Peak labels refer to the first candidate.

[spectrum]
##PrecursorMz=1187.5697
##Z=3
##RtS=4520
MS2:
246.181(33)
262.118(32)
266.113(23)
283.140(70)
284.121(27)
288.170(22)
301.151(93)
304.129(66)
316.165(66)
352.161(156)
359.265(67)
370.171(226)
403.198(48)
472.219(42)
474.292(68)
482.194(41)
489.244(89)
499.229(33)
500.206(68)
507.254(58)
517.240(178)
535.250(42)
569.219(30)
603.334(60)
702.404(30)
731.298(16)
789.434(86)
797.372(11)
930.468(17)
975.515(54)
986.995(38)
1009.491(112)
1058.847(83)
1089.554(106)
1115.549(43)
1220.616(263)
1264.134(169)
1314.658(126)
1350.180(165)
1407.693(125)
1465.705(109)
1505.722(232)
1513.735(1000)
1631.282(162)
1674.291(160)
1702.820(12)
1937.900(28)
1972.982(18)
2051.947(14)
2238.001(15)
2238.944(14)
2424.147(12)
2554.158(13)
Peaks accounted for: 246.181 y2 +VK; 359.265 y3 +I; 474.292 y4 +D; 603.334 y5 +E; 702.404 y6 +V; 789.434 y7 +S; 975.515 y8 +W; 1089.554 y9 +N; 1702.820 y15; 1972.982 y17 +NR; 986.995 y17^2; 1115.549 y19^2 +QE; 1220.616 y21^2 +PL; 1264.134 y22^2 +S; 1314.658 y23^2 +T; 1350.180 y24^2 +A; 1407.693 y25^2 +D; 1513.735 y27^2 +PD; 1674.291 y30^2 +SSF; 301.151 b3 +NVS; 535.250 b5 +SF; 283.140 b3-H2O; 284.121 b3-NH3; 370.171 b4-H2O; 517.240 b5-H2O; 507.254 a5
What it could be:
1. NVSSFPDDATSPLQENRNNQGTVNWSVEDIVK | 0.99
PTMs: none
Formula: C151H234N44O56
Theoretical neutral mass: 3559.6815 Da
Mass error: +1.6 ppm
Explained intensity: 68%
Bonds covered: 19 of 31
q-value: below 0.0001
Protein: Importin subunit alpha-1 (Kpna2, P52293)
Organism: Mus musculus
Order not shown by the fragments: N1-V2, S4-F5, P6-D7, P12-L13, Q14-E15, N16-R17, N18-V23, V31-K32

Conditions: Organism(s): Mus musculus. Conditions of this sample: material: nuclear extract; extract: GFP-trap immunoprecipitate. The digestion used trypsin. For these measurements the instrument was Q Exactive HF-X and fragmentation was done by HCD.